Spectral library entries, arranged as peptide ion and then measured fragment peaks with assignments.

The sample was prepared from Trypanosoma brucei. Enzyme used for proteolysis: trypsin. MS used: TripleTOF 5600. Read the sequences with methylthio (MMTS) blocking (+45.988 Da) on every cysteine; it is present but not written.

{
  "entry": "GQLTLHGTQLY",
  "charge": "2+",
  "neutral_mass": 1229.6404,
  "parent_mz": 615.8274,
  "data": [[110.073, 4, "imm. H"], [136.077, 5, "imm. Y"], [165.057, 5], [169.060, 4, "b2-NH3"], [182.083, 17, "y1"], [186.089, 14, "b2"], [229.117, 3], [295.165, 24, "y2"], [299.175, 7, "b3"], [383.183, 3], [400.222, 4, "b4"], [405.209, 4, "y3-H2O"], [423.225, 5, "y3"], [424.202, 3], [468.747, 12, "b9 2+"], [485.281, 23], [502.265, 3], [502.781, 9], [507.773, 4], [510.229, 3], [511.292, 17], [516.287, 8, "b10-H2O 2+"], [523.287, 4, "y9 2+"], [525.289, 25, "b10 2+"], [537.279, 4], [584.822, 4], [598.275, 7], [599.266, 4], [609.641, 4], [638.313, 5], [650.362, 12, "b6"], [664.310, 3], [683.299, 3], [689.368, 14, "b7-H2O"], [707.387, 4, "b7"], [718.349, 8, "y6"], [733.403, 4], [746.330, 3], [751.412, 14], [768.434, 3], [776.388, 5], [790.429, 5, "b8-H2O"], [801.392, 5], [808.429, 14, "b8"], [831.430, 7, "y7"], [864.467, 4], [901.459, 7], [908.490, 5, "a9"], [914.459, 3, "y8-H2O"], [918.477, 27, "b9-H2O"], [931.509, 5], [932.481, 30, "y8"], [936.487, 75, "b9"], [968.397, 7], [969.427, 4], [1004.470, 8], [1028.552, 5, "y9-NH3"], [1032.526, 4], [1032.545, 5, "b10-NH3"], [1045.564, 29, "y9"], [1049.573, 41, "b10"], [1050.600, 7], [1212.625, 9], [1230.640, 100, "precursor"]]
}
Confidence: 99%

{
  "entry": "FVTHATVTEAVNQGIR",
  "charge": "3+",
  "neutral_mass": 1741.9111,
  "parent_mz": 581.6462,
  "data": [[102.056, 2, "imm. E"], [120.081, 3, "imm. F"], [175.120, 4, "y1"], [219.151, 3, "a2"], [231.099, 3, "internal TE"], [243.110, 3, "internal NQ"], [247.146, 2, "b2"], [288.203, 3, "y2"], [302.137, 3, "internal TEA"], [345.224, 18, "y3"], [411.207, 2], [456.257, 4, "y4-NH3"], [470.740, 2], [473.280, 20, "y4"], [479.745, 2], [492.257, 2], [510.267, 2], [553.273, 2], [556.286, 6, "b5"], [569.798, 2, "b11-H2O 2+"], [570.296, 12, "y5-NH3"], [575.969, 5, "precursor-NH3 3+"], [587.325, 100, "y5"], [587.328, 4], [593.300, 3], [598.294, 7], [639.319, 7, "b6-H2O"], [657.334, 11, "b6"], [669.366, 6, "y6-NH3"], [686.392, 54, "y6"], [692.373, 2], [697.364, 3], [710.376, 2], [722.348, 2], [728.373, 3], [728.405, 2, "a7"], [738.393, 13, "b7-H2O"], [740.391, 7], [756.402, 19, "b7"], [757.428, 43, "y7"], [811.394, 2], [821.423, 2], [839.438, 19, "b8-H2O"], [857.451, 14, "b8"], [868.460, 2, "y8-H2O"], [869.432, 6], [886.473, 16, "y8"], [901.438, 2], [910.462, 2], [950.471, 3], [958.475, 2], [968.479, 24, "b9-H2O"], [986.487, 26], [986.493, 11, "b9"], [1029.531, 2, "a10"], [1039.517, 9, "b10-H2O"], [1057.527, 65, "b10"], [1156.599, 17, "b11"], [1161.540, 3], [1270.637, 2, "b12"], [1398.697, 5, "b13"], [1568.801, 3, "b15"], [1724.904, 8], [1742.910, 22, "precursor"]]
}
Confidence: 99%

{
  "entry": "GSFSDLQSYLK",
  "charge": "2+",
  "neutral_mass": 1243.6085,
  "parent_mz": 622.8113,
  "data": [[120.080, 25, "imm. F"], [145.060, 3, "b2"], [147.114, 6, "y1"], [175.119, 2], [207.113, 5], [235.101, 10], [246.123, 2], [260.198, 8, "y2"], [263.090, 4], [274.119, 14, "b3-H2O"], [292.128, 5, "b3"], [304.161, 12], [316.134, 2], [332.126, 2, "internal FSD-H2O"], [334.140, 3], [339.051, 3], [350.132, 4, "internal FSD"], [357.179, 2, "internal DLQ"], [361.150, 5, "b4-H2O"], [379.165, 6, "b4"], [392.128, 3], [423.262, 9, "y3"], [458.165, 2], [476.176, 6, "b5-H2O"], [494.185, 5, "b5"], [510.292, 27, "y4"], [511.305, 2], [589.260, 6, "b6-H2O"], [591.277, 3], [605.305, 2], [607.269, 6, "b6"], [620.320, 2], [638.350, 23, "y5"], [681.820, 5], [717.322, 2, "b7-H2O"], [735.328, 5, "b7"], [751.436, 26, "y6"], [769.396, 2], [793.873, 2], [804.356, 2, "b8-H2O"], [822.370, 3, "b8"], [831.429, 2], [866.459, 53, "y7"], [877.378, 20], [888.473, 9], [935.497, 4, "y8-H2O"], [936.472, 3, "y8-NH3"], [953.496, 100, "y8"], [963.481, 2], [967.417, 3, "b9-H2O"], [985.415, 2, "b9"], [1059.452, 2], [1080.477, 2, "b10-H2O"], [1081.529, 2], [1082.552, 3, "y9-H2O"], [1098.506, 5, "b10"], [1100.562, 33, "y9"], [1208.590, 3], [1226.601, 18], [1244.616, 54, "precursor"], [1301.607, 2], [1450.611, 2], [1475.722, 7], [1604.749, 14]]
}
Confidence: 99%

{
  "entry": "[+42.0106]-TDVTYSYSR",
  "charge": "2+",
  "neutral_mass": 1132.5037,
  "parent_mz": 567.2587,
  "data": [[187.108, 4], [237.124, 2], [241.082, 11, "b2-H2O"], [245.123, 1, "y2-NH3"], [259.095, 3, "b2"], [262.151, 3, "y2"], [298.139, 1, "internal DVT-H2O"], [312.154, 1], [316.150, 2, "internal DVT"], [330.165, 13, "a3"], [358.161, 17, "b3"], [408.189, 1, "y3-NH3"], [425.215, 6, "y3"], [441.198, 8, "b4-H2O"], [459.209, 17, "b4"], [460.206, 1, "b4 isotope"], [485.286, 2], [486.724, 1, "y8-H2O 2+"], [495.727, 1, "y8 2+"], [512.246, 22, "y4"], [536.241, 2], [558.250, 6, "precursor-H2O 2+"], [604.261, 6, "b5-H2O"], [657.300, 2, "y5-H2O"], [675.310, 48, "y5"], [709.308, 1, "b6"], [732.333, 1], [758.349, 3, "y6-H2O"], [776.356, 100, "y6"], [875.427, 8, "y7"], [907.492, 2], [990.449, 9, "y8"]]
}
Confidence: 99%